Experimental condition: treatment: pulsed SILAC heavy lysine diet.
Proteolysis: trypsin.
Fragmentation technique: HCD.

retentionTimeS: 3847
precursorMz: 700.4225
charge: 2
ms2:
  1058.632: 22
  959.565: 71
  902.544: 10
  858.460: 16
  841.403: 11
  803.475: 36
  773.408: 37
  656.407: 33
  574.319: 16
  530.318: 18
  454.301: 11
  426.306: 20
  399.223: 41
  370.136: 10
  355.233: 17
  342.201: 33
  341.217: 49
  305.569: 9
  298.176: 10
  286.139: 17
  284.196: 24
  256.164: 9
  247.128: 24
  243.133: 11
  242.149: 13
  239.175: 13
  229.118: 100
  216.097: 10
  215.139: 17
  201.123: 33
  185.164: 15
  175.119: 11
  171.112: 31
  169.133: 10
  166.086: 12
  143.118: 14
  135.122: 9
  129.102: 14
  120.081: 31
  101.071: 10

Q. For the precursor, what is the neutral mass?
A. Neutral mass: 1398.830 Da; formula: (m/z − 1.00728) × 2.

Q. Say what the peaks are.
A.
mz,ion
175.119,y1+ +R
656.407,y6+
803.475,y7+ +F
902.544,y8+ +V
959.565,y9+ +G
1058.632,y10+ +V
229.118,b2+ +VE
342.201,b3+ +L
201.123,a2+
143.118,IG-CO internal
171.112,IG internal
215.139,TL internal
243.133,EL internal
256.164,VGV internal
284.196,LIG internal
399.223,ELVG internal
120.081,imm(F)

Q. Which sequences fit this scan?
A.
1. VELVGVFPTLIGR (0.99)

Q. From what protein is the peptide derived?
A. Sushi-repeat-containing protein SRPX (Srpx, Q9R0M3), residues 377 to 389.

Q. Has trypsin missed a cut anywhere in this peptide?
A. No missed sites.

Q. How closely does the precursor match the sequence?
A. Error +5.0 ppm vs. calculated m/z 700.4190.

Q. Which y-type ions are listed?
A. y1, y6, y7, y8, y9 and y10.